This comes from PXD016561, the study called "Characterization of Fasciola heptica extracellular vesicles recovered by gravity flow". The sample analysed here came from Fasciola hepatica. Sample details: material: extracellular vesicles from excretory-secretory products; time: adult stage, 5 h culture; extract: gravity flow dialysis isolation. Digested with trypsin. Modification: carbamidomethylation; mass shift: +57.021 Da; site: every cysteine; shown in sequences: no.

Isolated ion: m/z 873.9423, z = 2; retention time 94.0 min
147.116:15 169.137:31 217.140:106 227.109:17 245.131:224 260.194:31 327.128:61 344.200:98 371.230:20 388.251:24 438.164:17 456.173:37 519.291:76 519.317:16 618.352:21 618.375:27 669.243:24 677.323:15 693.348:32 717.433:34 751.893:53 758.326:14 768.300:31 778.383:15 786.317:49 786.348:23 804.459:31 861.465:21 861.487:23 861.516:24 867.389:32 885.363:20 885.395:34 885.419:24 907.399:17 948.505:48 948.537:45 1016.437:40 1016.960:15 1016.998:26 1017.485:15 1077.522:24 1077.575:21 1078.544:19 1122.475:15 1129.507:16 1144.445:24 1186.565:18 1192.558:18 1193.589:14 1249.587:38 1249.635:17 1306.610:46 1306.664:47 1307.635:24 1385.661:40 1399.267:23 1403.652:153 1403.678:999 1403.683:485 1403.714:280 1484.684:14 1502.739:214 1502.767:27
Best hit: IMVPGGDESGSVVMQLK - near certain
PTMs: none; Calculated monoisotopic mass: 1745.8692 Da; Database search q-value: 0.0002; Source protein: Myoferlin (D915_000973, A0A4E0RXP6); Position in protein: 582-598
Matched peaks: a2 = 217.140, b2 = 245.131, y2 = 260.194, internal PGGD = 327.128, b3 = 344.200, y3-NH3 = 371.230, y3 = 388.251, y4 = 519.291, y5 = 618.375, y14-H2O 2+ = 693.348, y6 = 717.433, y15 2+ = 751.893, y7 = 804.459, y8 = 861.487, y9 = 948.505, y10 = 1077.575, b12 = 1129.507, y11 = 1192.558, y12 = 1249.587, y13 = 1306.610, y14-H2O = 1385.661, y14 = 1403.683, y15 = 1502.739